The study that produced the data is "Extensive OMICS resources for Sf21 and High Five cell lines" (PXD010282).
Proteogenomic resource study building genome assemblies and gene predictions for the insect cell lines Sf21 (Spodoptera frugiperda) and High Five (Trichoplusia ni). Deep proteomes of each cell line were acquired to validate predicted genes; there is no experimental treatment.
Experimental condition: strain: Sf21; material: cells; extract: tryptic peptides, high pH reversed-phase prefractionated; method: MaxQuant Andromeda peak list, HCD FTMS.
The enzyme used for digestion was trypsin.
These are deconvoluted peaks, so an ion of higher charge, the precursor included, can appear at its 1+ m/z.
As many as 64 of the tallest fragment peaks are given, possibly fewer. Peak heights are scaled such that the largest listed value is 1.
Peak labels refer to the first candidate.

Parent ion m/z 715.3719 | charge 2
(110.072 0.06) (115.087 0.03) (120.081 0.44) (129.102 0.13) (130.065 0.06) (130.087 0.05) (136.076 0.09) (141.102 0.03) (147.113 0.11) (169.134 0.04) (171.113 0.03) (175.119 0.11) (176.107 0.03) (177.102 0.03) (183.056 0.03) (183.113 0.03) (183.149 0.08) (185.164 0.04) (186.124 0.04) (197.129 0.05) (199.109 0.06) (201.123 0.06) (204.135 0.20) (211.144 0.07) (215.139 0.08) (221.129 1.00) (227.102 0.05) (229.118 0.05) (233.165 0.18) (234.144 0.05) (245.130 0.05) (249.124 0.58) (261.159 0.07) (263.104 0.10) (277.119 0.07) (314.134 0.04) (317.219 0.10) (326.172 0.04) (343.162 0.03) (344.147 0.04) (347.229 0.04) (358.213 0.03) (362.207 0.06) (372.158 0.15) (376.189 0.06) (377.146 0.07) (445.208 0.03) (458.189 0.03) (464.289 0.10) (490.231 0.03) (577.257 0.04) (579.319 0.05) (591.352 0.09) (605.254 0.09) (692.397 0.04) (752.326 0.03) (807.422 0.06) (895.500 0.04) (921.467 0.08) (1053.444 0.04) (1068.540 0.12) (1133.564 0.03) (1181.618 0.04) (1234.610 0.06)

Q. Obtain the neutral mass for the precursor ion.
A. 1428.729 Da. Working: subtract the proton mass 1.00728 from the m/z, then multiply by 2.

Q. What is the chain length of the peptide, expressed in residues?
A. Its length is 12 residues.

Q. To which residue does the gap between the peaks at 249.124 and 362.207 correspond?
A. Delta = 113.083; match: leucine or isoleucine (L/I) (residue mass 113.084).

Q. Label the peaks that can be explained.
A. 147.113 y1 +K; 204.135 y2 +G; 317.219 y3 +I; 464.289 y4 +F; 579.319 y5 +D; 692.397 y6 +L; 807.422 y7 +D; 921.467 y8 +N; 1068.540 y9 +F; 1181.618 y10 +I; 249.124 b2 +TF; 362.207 b3 +I; 129.102 y1-H2O; 130.087 y1-NH3; 186.124 y2-H2O; 221.129 a2; 171.113 internal IG; 201.123 internal DL-CO; 229.118 internal DL; 233.165 internal FI-CO; 261.159 internal FI; 263.104 internal DF; 343.162 internal NDL; 344.147 internal DLD; 376.189 internal LDF; 377.146 internal FND; 458.189 internal NDLD; 490.231 internal IFND; 120.081 imm. F

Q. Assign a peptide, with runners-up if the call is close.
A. TFIFNDLDFIGK
Match probability: 99%

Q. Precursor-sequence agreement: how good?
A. A theoretical m/z of 715.3717 puts the error at +0.2 ppm.

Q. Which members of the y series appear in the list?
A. y1, y2, y3, y4, y5, y6, y7, y8, y9 and y10.